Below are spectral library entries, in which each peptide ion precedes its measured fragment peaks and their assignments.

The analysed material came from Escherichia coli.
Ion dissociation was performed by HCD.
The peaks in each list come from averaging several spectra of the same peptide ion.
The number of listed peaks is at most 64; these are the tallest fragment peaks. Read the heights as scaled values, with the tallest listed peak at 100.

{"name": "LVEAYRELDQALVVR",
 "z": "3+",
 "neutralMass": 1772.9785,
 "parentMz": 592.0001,
 "peaks": [[129.103,17.09],[136.077,18.01,"Imm-Y"],[141.067,5.11],[143.119,8.25],[147.114,5.62],[155.082,4.61],[157.135,12.29,"internal-AL-CO"],[159.078,26.98],[159.093,4.57],[169.135,9.52],[171.114,5.52],[173.130,4.98],[175.120,29.30,"y1"],[185.130,7.22,"internal-AL"],[185.166,73.54,"a2"],[187.073,29.42],[187.145,3.59],[197.130,7.30],[200.141,14.62],[201.089,4.80,"internal-EA"],[201.124,8.53],[213.088,3.63],[213.161,27.71,"b2"],[215.140,5.14],[217.138,7.81],[223.022,4.26],[228.136,6.40],[229.157,5.51],[233.130,6.49],[245.133,4.03],[256.168,4.04],[258.110,14.33],[261.125,4.64],[274.189,3.75,"y2"],[302.174,6.64],[312.181,3.75],[355.073,4.03],[359.200,4.32],[373.258,5.82,"y3"],[426.224,9.23],[486.342,7.16,"y4"],[492.774,8.87],[525.295,8.57],[557.380,6.85,"y5"],[568.247,14.23],[620.345,4.81],[638.356,8.45],[672.364,14.53],[681.384,9.03,"y11²⁺"],[685.440,18.08,"y6"],[716.903,24.35,"y12²⁺"],[772.420,10.85,"y13-H2O²⁺"],[772.919,11.22,"y13-NH3²⁺"],[781.424,100.00,"y13²⁺"],[800.468,4.70,"y7"],[819.433,10.54],[830.959,18.69,"y14²⁺"],[834.477,5.72],[865.485,3.79],[877.409,13.44],[939.522,7.75],[947.492,5.25],[1042.595,3.66,"y9"],[1062.523,3.90]]}
Match probability: 0.99

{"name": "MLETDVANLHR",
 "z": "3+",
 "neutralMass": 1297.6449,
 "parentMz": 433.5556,
 "peaks": [[98.984,11.05],[102.055,10.31,"Imm-E"],[104.053,32.86,"Imm-M"],[110.072,32.57,"Imm-H"],[120.081,17.11],[124.399,10.50],[124.410,10.04],[124.417,11.05],[124.428,15.72],[124.436,9.46],[124.448,14.67],[124.456,7.60],[129.102,11.39],[136.076,90.58],[140.070,4.73],[143.118,27.49],[147.113,10.62],[155.118,9.91],[158.092,6.25,"y1-NH3"],[171.113,7.48],[172.115,28.66],[173.092,9.99],[173.128,4.89],[175.119,43.70,"y1"],[185.092,5.74],[187.107,5.57],[195.076,7.51],[201.087,4.56],[209.140,6.99],[213.834,8.87],[215.139,12.79],[217.137,55.08,"a2"],[219.116,13.73],[237.134,4.68],[243.134,10.20],[245.131,6.76,"b2"],[249.159,59.23],[271.176,6.28],[277.154,10.10],[285.134,6.19],[301.788,7.46],[302.134,4.52],[312.177,11.85,"y2"],[320.123,5.34],[328.114,4.66,"internal-ETD-H2O"],[346.123,4.57,"internal-ETD"],[387.271,29.03],[415.229,9.58],[416.212,12.41],[425.261,8.50,"y3"],[502.297,6.70],[509.289,4.69],[539.304,20.08,"y4"],[589.330,100.00],[610.341,33.25,"y5"],[619.344,7.68],[629.396,4.97],[665.379,8.37],[695.336,8.85],[709.411,10.15,"y6"],[734.383,7.53],[752.393,55.86],[824.436,11.61,"y7"],[925.485,8.87,"y8"]]}
Match probability: 0.99

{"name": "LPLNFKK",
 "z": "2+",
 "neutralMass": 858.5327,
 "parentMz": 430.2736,
 "peaks": [[70.066,64.79,"Imm-P"],[84.082,16.75,"Imm-K-NH3"],[86.097,100.00,"Imm-L/I"],[101.108,1.71,"Imm-K"],[110.072,3.99],[120.081,15.42,"Imm-F"],[126.055,1.49],[129.103,34.86,"y1-H2O"],[130.087,11.69,"y1-NH3"],[136.076,2.59],[147.113,19.91,"y1"],[157.134,3.48],[175.120,3.65],[183.150,31.32,"a2"],[200.140,5.15,"internal-LN-CO"],[211.145,17.85,"b2"],[228.135,5.29,"internal-LN"],[234.124,3.24,"internal-NF-CO"],[257.198,1.87,"y2-H2O"],[262.119,5.18,"internal-NF"],[275.208,5.65,"y2"],[276.171,7.22,"internal-FK"],[325.187,12.18,"internal-PLN"],[360.030,9.15],[364.727,8.77],[365.223,4.88,"y6-NH3²⁺"],[373.188,2.04],[373.732,81.25,"y6²⁺"],[375.203,2.60,"internal-LNF"],[390.214,4.46,"internal-NFK"],[422.278,5.38,"y3"],[438.272,1.28,"b4"],[444.261,5.68],[455.230,2.10],[472.257,6.70,"internal-PLNF"],[503.298,2.31,"internal-LNFK"],[518.311,1.88,"y4-H2O"],[519.295,2.83,"y4-NH3"],[536.321,19.17,"y4"],[583.327,1.62],[600.352,6.02,"internal-PLNFK"],[618.362,4.21],[631.393,1.78],[632.381,1.42,"y5-NH3"],[649.404,24.89,"y5"],[728.447,1.43],[729.435,1.42,"y6-NH3"],[746.457,28.49,"y6"]]}
Match probability: 0.99

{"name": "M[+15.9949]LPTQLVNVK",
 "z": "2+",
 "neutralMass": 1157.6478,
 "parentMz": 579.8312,
 "peaks": [[120.081,8.75],[124.113,6.26],[129.102,12.54,"y1-H2O"],[130.032,5.07],[130.087,6.96,"y1-NH3"],[136.076,9.48],[141.102,5.90],[143.118,4.69],[147.113,12.72,"y1"],[148.043,3.40],[169.134,41.82],[171.113,8.06,"internal-PT-CO"],[175.119,8.18],[197.129,4.97,"b2-CH4SO"],[199.108,4.74,"internal-PT"],[199.181,15.52],[215.140,6.01],[233.132,100.00,"a2"],[246.181,2.78,"y2"],[261.127,11.87,"b2"],[309.156,5.36,"internal-PTQ-H2O"],[327.167,9.40,"internal-PTQ"],[343.198,4.07,"y3-NH3"],[360.225,9.30,"y3"],[441.258,2.86,"y8-NH3²⁺"],[449.772,15.00,"y8²⁺"],[459.293,7.17,"y4"],[539.320,6.43,"internal-PTQLV"],[572.377,5.95,"y5"],[636.341,2.71],[653.361,5.65,"internal-PTQLVN"],[700.437,6.15,"y6"],[752.431,6.85],[801.483,8.28,"y7"],[811.466,2.43],[898.537,45.31,"y8"],[1021.603,3.40]]}
Match probability: 0.99

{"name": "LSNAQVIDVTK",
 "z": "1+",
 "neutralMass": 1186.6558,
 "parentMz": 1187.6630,
 "peaks": [[86.097,10.47,"Imm-L/I"],[87.056,15.29,"Imm-N"],[90.184,6.40],[97.363,20.45],[97.370,47.42],[110.072,8.92],[125.324,5.37],[131.963,11.62],[200.102,8.30,"internal-AQ"],[201.123,7.37,"b2"],[202.670,6.57],[248.160,35.95,"y2"],[256.091,6.38],[273.119,11.66,"internal-SNA"],[282.246,5.95],[297.152,7.58],[299.171,13.39,"internal-AQV"],[300.287,7.86],[314.144,23.33,"internal-NAQ"],[315.167,26.13,"b3"],[341.221,8.35,"internal-QVI"],[347.226,13.30,"y3"],[358.210,8.03,"a4"],[384.148,11.24],[386.204,47.60,"b4"],[401.178,21.65,"internal-SNAQ"],[403.228,21.49],[412.254,9.08,"internal-AQVI"],[413.215,13.22,"internal-NAQV"],[439.214,8.55],[453.817,6.73],[456.244,7.64,"internal-QVID"],[462.255,59.13,"y4"],[465.212,7.59],[466.197,9.26],[482.234,9.29],[483.216,12.63],[496.256,7.68,"b5-H2O"],[497.233,37.30,"b5-NH3"],[500.245,39.34],[514.260,74.53,"b5"],[542.194,7.21],[568.305,15.33],[575.341,94.25,"y5"],[578.293,13.22],[585.326,11.07,"a6"],[595.319,13.10,"b6-H2O"],[596.302,55.64,"b6-NH3"],[613.329,100.00,"b6"],[674.406,39.30,"y6"],[691.372,7.57],[709.386,11.84,"b7-NH3"],[726.411,25.35,"b7"],[779.878,6.95],[802.461,8.01,"y7"],[823.421,7.06,"b8-H2O"],[841.435,33.19,"b8"],[873.504,7.23,"y8"],[940.503,12.12,"b9"],[1009.980,6.62],[1169.649,12.06,"precursor-H2O"]]}
Match probability: 0.99